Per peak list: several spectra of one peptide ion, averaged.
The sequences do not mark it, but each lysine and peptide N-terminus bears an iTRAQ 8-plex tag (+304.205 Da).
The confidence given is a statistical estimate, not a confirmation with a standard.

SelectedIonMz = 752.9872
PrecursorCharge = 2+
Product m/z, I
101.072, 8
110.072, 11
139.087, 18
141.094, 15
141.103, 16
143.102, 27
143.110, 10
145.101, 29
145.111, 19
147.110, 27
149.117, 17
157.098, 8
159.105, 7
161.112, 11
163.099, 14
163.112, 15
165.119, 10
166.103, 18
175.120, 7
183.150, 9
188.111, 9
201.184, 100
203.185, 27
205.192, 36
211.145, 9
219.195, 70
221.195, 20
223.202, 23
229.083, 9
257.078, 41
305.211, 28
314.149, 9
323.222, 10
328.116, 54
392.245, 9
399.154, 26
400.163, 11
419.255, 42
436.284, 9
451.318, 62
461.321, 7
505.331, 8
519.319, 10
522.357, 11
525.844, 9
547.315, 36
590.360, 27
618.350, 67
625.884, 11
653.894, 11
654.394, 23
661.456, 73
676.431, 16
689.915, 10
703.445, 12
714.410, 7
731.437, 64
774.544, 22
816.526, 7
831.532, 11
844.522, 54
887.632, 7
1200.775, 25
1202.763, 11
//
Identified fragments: imm Q = 101.072, cleaved tag = 305.211, b1 = 419.255, y1 = 451.318, a2 = 519.319, b2 = 547.315, a3 = 590.360, b3 = 618.350, y3 = 661.456, a4 = 703.445, b4-NH3 = 714.410, b4 = 731.437, y4 = 774.544, a5 = 816.526, b5 = 844.522, y5 = 887.632
Putative peptide: NQAILPLK
Estimated confidence: 99%
PTMs: only the fixed ones | Molecular formula: C55[13C]14H121N17[15N]2O17 | From protein: DNA gyrase subunit B (gyrB, P0AES6) | Taxon: Escherichia coli

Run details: The sample analysed here came from Escherichia coli. Fragmentation by HCD.